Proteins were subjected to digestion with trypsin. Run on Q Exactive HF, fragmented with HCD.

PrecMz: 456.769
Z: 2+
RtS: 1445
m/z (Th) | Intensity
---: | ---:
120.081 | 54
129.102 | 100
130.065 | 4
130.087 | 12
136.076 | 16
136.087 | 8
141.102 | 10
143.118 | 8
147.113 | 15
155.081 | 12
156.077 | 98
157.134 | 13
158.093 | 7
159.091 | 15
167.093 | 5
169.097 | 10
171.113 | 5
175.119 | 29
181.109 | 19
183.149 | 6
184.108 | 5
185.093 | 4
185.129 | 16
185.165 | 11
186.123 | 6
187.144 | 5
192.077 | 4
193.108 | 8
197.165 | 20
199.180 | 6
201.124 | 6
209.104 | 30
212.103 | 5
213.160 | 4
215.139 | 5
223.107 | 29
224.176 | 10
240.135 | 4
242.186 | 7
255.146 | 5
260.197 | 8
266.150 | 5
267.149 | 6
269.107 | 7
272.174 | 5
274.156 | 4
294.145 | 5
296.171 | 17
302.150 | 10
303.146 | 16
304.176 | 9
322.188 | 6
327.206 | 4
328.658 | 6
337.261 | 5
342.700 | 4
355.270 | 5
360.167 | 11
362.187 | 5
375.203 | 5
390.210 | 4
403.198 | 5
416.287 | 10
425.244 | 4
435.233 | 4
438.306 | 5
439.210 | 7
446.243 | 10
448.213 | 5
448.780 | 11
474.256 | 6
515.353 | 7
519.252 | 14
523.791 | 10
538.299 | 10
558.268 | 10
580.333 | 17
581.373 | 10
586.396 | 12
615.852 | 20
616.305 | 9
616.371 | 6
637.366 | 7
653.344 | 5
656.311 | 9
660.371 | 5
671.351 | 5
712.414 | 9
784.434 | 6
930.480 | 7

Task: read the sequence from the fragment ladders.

Since the precursor at m/z 456.769 has charge 2+, its neutral mass is 911.523 Da.

Starting from water plus a proton (19.018), the y series reads from the C-terminus:
y1 156.077: +137.059 = H
y2 303.146: +147.069 = F
y3 360.167: +57.021 = G
y5 558.268: +198.101 = a gap consistent with P + T
y6 671.351: +113.083 = L/I
y7 784.434: +113.083 = L/I
Step from the last y ion to MH+: 128.10 = K

b ladder as read from the N-terminus, with a proton (1.007) as the base:
b2 242.186: +241.179 = a gap consistent with K + L/I
b3 355.270: +113.084 = L/I

Reading, N- to C-terminus: KLL<198.101>GFH (unresolved stretches are given as masses). Mass does not tell L from I, so L stands for either.

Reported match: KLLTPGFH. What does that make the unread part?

TP weighs 198.100, for the gap of 198.101.
The whole peptide comes to 911.523 Da, against 911.523 measured.

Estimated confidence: firm, 99%
Fragment matches:
* 156.077 = y1
* 120.081 = imm F
* 303.146 = y2
* 360.167 = y3
* 224.176 = b2-H2O
* 302.150 = int PGF
* 558.268 = y5
* 439.210 = y4-H2O
* 242.186 = b2
* 784.434 = y7
* 438.306 = b4-H2O
* 671.351 = y6
* 337.261 = b3-H2O
* 653.344 = y6-H2O
* 403.198 = int TPGF
* 355.270 = b3